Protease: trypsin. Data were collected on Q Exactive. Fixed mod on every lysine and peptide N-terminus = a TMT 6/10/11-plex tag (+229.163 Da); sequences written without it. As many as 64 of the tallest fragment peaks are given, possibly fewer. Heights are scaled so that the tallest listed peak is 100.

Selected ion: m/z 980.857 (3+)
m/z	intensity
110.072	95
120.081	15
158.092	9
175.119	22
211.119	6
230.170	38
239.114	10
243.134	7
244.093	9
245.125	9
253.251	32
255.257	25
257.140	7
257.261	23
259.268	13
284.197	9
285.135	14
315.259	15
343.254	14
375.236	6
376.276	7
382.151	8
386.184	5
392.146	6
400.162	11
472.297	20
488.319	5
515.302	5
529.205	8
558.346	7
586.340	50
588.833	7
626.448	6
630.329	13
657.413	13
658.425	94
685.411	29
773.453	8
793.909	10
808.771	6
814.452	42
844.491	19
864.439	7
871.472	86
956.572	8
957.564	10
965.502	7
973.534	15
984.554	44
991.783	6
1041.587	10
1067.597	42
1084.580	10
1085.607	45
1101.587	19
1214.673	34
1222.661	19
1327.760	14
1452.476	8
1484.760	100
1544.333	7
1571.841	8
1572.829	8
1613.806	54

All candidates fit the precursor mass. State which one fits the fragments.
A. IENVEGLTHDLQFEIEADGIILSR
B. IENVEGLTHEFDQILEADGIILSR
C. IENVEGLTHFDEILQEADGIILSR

The answer is IENVEGLTHFDEILQEADGIILSR, option C.

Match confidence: secure
Matched peaks: [(110.072, "immonium H"), (120.081, "immonium F"), (158.092, "y1-NH3+"), (175.119, "y1+"), (211.119, "internal TH-CO"), (230.170, "tag ion"), (239.114, "internal TH"), (243.134, "internal EI"), (244.093, "internal EN"), (245.125, "y2-NH3+"), (257.140, "internal HF-CO"), (284.197, "internal GII"), (285.135, "internal HF"), (315.259, "a1+"), (343.254, "b1+"), (375.236, "y3+"), (386.184, "internal THF"), (392.146, "internal FDE"), (400.162, "internal HFD"), (472.297, "b2+"), (488.319, "y4+"), (529.205, "internal HFDE"), (558.346, "a3+"), (586.340, "b3+"), (657.413, "a4+"), (658.425, "y6+"), (685.411, "b4+"), (773.453, "y7+"), (814.452, "b5+"), (844.491, "y8+"), (871.472, "b6+"), (973.534, "y9+"), (984.554, "b7+"), (1067.597, "b8-H2O+"), (1085.607, "b8+"), (1101.587, "y10+"), (1214.673, "y11+"), (1222.661, "b9+"), (1327.760, "y12+"), (1484.760, "b11+"), (1571.841, "y14+"), (1613.806, "b12+")]